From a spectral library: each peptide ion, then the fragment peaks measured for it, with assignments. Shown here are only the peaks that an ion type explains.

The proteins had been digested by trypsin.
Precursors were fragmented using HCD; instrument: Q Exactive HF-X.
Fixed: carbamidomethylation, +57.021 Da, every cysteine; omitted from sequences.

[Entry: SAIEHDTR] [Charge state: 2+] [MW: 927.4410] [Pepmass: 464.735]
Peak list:
- 102.057 (int. 32) imm E
- 110.073 (int. 25) imm H
- 131.083 (int. 36) a2
- 159.079 (int. 34) b2
- 175.122 (int. 11) y1
- 264.634 (int. 25) y4++
- 272.164 (int. 20) b3
- 276.171 (int. 100) y2
- 320.151 (int. 10) y5-H2O++
- 385.701 (int. 41) y6++
- 391.200 (int. 12) y3
- 528.260 (int. 51) y4
- 653.299 (int. 15) b6
- 657.306 (int. 73) y5
- 770.391 (int. 42) y6
Confidence: confident, 99%

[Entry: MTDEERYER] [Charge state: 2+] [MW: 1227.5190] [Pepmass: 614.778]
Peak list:
- 104.055 (int. 39) imm M
- 112.088 (int. 10) imm R-NH3
- 136.078 (int. 16) imm Y
- 158.095 (int. 7) y1-NH3
- 175.122 (int. 91) y1
- 205.104 (int. 31) a2
- 217.085 (int. 7) internal TD
- 233.099 (int. 18) b2
- 245.081 (int. 4) internal DE
- 304.166 (int. 17) y2
- 312.171 (int. 32) y4++
- 348.128 (int. 6) b3
- 376.694 (int. 48) y5++
- 441.216 (int. 100) y6++
- 467.230 (int. 13) y3
- 477.170 (int. 4) b4
- 498.729 (int. 12) y7++
- 540.742 (int. 5) y8-NH3++
- 549.256 (int. 11) y8++
- 605.770 (int. 47) precursor-H2O++
- 623.329 (int. 6) y4
- 735.350 (int. 12) y5-NH3
- 762.315 (int. 5) b6
- 864.393 (int. 11) y6-NH3
- 979.423 (int. 33) y7-NH3
- 1026.432 (int. 11) a8
- 1054.432 (int. 32) b8
- 1080.474 (int. 24) y8-NH3
Confidence: confident, 99%